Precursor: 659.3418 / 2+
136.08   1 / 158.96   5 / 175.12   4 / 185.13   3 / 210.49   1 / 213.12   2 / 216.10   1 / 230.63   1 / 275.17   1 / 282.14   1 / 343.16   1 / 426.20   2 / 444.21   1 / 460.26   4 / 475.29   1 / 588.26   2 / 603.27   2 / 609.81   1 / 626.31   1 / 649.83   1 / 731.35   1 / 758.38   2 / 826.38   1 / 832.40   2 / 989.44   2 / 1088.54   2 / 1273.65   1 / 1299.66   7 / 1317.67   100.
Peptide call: [Delta:H(2)C(2)]-VSSGSVTVDRER (30%) / something unlisted (70%)
Measured neutral mass: 1316.669 Da
Fragment assignments:
175.12	y1
460.26	y3
213.12	b2
444.21	b5
758.38	y6-NH3
1088.54	y10-NH3
282.14	b3-H2O
426.20	b5-H2O
626.31	b7-H2O
185.13	a2
1317.67	precursor

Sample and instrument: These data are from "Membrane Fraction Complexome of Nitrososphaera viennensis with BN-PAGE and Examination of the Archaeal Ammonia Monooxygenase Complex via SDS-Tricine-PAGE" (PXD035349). Species of origin: Nitrososphaera viennensis EN76. Recorded for this sample: strain: EN76; material: membrane fraction; medium: freshwater medium with ammonium chloride and pyruvate; setting: continuous bioreactor culture; extract: n-dodecyl-beta-D-maltoside solubilised membrane proteins, gel bands. The proteins had been digested by trypsin. Acquisition instrument: Q Exactive HF. The peak lists were processed by MaxQuant, which moves fragments of known charge to their 1+ m/z.